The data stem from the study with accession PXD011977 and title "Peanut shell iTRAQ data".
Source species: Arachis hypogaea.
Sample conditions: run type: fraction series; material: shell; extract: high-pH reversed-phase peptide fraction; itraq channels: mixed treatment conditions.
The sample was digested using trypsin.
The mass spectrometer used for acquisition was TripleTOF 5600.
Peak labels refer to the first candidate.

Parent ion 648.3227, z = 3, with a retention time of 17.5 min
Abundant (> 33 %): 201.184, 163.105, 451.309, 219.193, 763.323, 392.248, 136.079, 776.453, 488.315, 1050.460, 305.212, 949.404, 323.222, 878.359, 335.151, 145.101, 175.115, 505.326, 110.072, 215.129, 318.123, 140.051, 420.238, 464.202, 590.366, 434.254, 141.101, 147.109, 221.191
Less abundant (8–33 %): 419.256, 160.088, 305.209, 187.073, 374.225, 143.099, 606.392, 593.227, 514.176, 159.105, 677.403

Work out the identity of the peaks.
335.151 -> y2; 593.227 -> y4; 878.359 -> y7; 949.404 -> y8; 1050.460 -> y9; 392.248 -> b1; 505.326 -> b2; 318.123 -> y2-NH3; 776.453 -> b5-H2O; 305.212 -> tag ion

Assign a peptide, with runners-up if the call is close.
(+304.21)-SLTTSVTADGIEEC(+57.02)R - 99%